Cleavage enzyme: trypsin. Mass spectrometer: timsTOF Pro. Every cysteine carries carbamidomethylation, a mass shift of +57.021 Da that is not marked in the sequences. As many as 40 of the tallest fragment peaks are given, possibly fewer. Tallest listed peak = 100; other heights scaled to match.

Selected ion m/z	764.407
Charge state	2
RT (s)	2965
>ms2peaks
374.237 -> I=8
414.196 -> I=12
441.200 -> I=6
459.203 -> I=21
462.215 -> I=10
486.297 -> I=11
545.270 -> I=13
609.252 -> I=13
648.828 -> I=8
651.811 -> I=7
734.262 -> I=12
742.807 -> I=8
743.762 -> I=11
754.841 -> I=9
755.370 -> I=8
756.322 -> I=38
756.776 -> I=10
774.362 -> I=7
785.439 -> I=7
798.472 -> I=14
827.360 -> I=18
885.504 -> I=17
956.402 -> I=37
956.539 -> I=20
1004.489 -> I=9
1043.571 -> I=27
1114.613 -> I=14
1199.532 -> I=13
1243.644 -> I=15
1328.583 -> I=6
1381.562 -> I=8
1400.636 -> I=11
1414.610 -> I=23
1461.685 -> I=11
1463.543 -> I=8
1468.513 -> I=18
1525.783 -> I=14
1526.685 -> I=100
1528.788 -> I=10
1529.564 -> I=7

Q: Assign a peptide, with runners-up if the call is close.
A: NVAEASASPDLVNIK [confident]

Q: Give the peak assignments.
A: y3 = 374.24 | b4 = 414.20 | y7 = 798.47 | y8 = 885.50 | y9 = 956.54 | y10 = 1043.57 | y11 = 1114.61 | y12 = 1243.64

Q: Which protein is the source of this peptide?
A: Apolipoprotein B-100-like (LOC113062824, A0A6P6LYN5, Carassius auratus), residues 1528 to 1542; the same sequence is also encoded elsewhere (other genes: 1).

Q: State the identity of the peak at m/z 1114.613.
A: It is y11 at m/z 1114.613: the last 11 residues (ASASPDLVNIK), charge 1+.